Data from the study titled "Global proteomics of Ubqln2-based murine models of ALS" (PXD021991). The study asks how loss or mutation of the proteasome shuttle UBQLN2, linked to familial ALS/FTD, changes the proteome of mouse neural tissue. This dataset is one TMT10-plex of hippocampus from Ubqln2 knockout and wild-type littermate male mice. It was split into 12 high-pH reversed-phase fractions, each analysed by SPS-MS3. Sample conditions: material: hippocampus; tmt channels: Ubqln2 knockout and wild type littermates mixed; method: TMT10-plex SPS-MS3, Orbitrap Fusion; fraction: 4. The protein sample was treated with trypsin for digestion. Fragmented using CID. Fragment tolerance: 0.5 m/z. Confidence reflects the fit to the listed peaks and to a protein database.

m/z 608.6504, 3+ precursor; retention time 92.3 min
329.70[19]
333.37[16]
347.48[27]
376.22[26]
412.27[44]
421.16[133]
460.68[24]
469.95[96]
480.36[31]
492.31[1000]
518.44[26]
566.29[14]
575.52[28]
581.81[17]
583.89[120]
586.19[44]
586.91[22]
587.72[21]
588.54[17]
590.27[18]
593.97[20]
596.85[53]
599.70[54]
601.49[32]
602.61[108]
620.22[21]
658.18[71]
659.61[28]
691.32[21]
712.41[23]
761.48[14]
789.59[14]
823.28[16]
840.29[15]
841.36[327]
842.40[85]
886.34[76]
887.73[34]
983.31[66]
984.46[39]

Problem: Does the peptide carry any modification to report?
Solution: Yes, this peptide carries a TMT 6/10/11-plex tag on the N-terminus.

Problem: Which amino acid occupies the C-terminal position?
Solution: That is arginine (R).

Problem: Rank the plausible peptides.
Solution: (+229.16)-HLMTEPPMPEVSAR
Certainty: confident, 99%

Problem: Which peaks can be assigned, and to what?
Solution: y6 658.18, y8 886.34, y9 983.31, y9^2 492.31, b2 480.36, b4 712.41, b5 841.36, b5^2 421.16, b6^2 469.95, b7^2 518.44, b8^2 583.89, p-H2O^3 602.61, b5+i 842.40, y9+i 984.46

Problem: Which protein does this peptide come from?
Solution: Protein PTHB1 (Bbs9, Q811G0, Mus musculus), residues 867 to 880.

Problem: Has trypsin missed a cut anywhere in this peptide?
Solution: No site was missed.

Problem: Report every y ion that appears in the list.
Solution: y6, y8 and y9.